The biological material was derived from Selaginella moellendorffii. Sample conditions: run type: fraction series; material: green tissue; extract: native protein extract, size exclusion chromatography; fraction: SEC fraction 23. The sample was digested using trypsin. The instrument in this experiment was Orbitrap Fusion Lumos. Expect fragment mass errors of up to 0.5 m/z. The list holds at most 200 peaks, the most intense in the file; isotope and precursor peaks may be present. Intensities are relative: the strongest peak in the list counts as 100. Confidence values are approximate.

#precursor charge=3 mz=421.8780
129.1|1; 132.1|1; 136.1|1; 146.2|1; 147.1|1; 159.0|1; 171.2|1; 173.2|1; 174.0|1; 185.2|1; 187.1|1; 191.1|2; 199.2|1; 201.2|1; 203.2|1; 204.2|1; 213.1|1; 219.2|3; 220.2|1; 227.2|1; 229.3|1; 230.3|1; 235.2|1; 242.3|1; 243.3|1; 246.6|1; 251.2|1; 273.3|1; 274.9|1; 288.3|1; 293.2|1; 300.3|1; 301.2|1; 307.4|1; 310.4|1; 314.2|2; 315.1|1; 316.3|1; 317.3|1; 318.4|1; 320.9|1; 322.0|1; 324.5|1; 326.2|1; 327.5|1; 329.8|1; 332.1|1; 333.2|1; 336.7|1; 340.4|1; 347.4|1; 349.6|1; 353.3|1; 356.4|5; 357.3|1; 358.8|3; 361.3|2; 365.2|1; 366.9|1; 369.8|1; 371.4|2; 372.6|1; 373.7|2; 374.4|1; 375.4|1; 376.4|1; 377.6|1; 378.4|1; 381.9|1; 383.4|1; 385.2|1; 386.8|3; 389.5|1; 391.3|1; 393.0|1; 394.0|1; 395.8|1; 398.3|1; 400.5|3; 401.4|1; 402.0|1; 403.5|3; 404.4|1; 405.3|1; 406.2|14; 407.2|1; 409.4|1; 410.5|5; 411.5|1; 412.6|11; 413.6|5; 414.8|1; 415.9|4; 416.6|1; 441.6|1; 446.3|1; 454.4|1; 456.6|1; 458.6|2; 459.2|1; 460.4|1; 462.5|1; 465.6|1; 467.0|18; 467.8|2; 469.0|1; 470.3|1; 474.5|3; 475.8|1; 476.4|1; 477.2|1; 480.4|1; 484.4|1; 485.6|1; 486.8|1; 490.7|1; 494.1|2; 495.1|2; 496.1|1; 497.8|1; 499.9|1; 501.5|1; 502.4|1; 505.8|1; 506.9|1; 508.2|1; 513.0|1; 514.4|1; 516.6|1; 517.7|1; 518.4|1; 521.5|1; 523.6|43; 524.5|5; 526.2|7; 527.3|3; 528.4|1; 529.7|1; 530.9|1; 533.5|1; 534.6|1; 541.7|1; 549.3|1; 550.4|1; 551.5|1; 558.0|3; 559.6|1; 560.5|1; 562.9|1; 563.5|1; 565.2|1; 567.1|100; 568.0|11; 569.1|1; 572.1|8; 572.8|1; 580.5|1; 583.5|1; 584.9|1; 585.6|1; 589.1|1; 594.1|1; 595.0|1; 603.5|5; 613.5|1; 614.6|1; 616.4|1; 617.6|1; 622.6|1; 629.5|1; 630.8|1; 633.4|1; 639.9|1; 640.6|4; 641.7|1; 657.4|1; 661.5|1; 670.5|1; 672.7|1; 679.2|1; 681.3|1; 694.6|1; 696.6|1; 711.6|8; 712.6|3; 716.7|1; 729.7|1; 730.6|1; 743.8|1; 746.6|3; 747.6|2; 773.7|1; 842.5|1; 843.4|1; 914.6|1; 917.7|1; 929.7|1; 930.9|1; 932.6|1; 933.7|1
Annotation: 467.0 y7++, 523.6 y8++ +L, 567.1 y9++ +S, 219.2 b2 +MS, 474.5 b7++, 314.2 b3-H2O
Suggested sequence: MSLWYEHLGK 99%
Calculated monoisotopic mass: 1262.6118 Da
Error: +0.3 ppm
Share of listed intensity explained: 45%
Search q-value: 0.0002
Neutral mass: 1262.612 Da
Residues whose order the peaks leave open: W4-H7, L8-K10